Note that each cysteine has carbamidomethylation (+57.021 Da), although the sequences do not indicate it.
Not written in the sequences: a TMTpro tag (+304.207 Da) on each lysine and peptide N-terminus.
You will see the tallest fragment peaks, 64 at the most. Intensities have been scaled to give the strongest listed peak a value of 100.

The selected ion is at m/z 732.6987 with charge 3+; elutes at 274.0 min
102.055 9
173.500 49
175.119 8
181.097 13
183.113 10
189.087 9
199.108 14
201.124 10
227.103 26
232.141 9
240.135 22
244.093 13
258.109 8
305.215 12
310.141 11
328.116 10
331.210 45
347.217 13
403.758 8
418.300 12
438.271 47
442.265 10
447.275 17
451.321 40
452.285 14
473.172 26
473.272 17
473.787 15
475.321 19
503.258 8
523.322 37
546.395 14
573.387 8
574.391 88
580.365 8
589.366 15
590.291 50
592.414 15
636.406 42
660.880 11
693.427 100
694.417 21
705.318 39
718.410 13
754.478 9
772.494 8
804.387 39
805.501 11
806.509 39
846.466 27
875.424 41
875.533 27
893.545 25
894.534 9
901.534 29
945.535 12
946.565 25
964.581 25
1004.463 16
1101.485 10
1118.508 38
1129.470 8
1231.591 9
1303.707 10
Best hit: LGVPTEVSTDIPEMDTST (prob. 90%)
Modifications: only the fixed ones | Molecular formula: C87[13C]7H155N19[15N]2O36S | Theoretical neutral mass: 2195.0840 Da | Error: -4.4 ppm | Explained intensity: 16% | Bond coverage: 6 of 17 | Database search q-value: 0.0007 | Measured neutral mass: 2195.074 Da | Order not fixed by the main ion series: P4-T5, V7-D10, I11-T18
Explained peaks: 102.055 = y1-H2O, 189.087 = y2-H2O, 305.215 = whole tag, 418.300 = b1, 475.321 = b2, 546.395 = a3, 574.391 = b3, 754.478 = b5-H2O, 772.494 = b5, 901.534 = b6, 1303.707 = b10
Apparently also in the isolation window: FALGISAINEAVDSGDVGR [z=3] - 175.119 = y1, 232.141 = y2, 331.210 = y3, 503.258 = y5, 523.322 = b2, 590.291 = y6, 636.406 = b3, 693.427 = b4, 705.318 = y7, 804.387 = y8, 806.509 = b5, 875.424 = y9, 893.545 = b6, 964.581 = b7, 1004.463 = y10, 1118.508 = y11, 1231.591 = y12

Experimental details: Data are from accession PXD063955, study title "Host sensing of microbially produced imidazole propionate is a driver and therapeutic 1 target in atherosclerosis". Species: Mus musculus. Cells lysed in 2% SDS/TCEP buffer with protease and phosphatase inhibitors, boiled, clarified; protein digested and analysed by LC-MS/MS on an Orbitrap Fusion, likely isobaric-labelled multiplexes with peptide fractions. Peptides were produced with trypsin as the protease. Peptides were fragmented with HCD and the spectra were recorded on Orbitrap Fusion.